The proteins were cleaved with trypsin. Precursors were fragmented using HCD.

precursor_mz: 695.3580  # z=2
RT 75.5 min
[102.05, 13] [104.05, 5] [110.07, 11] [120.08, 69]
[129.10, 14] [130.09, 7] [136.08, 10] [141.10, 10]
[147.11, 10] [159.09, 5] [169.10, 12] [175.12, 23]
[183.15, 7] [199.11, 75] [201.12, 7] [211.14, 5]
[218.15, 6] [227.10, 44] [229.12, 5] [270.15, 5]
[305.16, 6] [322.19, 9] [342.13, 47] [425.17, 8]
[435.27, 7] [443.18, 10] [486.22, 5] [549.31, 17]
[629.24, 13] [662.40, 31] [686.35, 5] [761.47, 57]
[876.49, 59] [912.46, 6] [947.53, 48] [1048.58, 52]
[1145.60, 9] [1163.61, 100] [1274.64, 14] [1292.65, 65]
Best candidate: PEDTADVLNIFR [99%]
Modifications: none | Chemical formula: C61H96N16O21 | Explained intensity: 86% | Bonds covered: 11 of 11 | Observed mass: 1388.701 Da | Residues whose order the peaks leave open: none
Interpreted peaks:
1163.61,y10+
199.11,a2+
120.08,imm. F
1292.65,y11+
876.49,y7+
761.47,y6+
1048.58,y9+
947.53,y8+
342.13,b3+
227.10,b2+
662.40,y5+
175.12,y1+
549.31,y4+
1274.64,y11-H2O+
629.24,b6+
102.05,imm. E
443.18,b4+
322.19,y2+
1145.60,y10-H2O+
425.17,b4-H2O+
435.27,y3+
305.16,y2-NH3+
686.35,prec-H2O++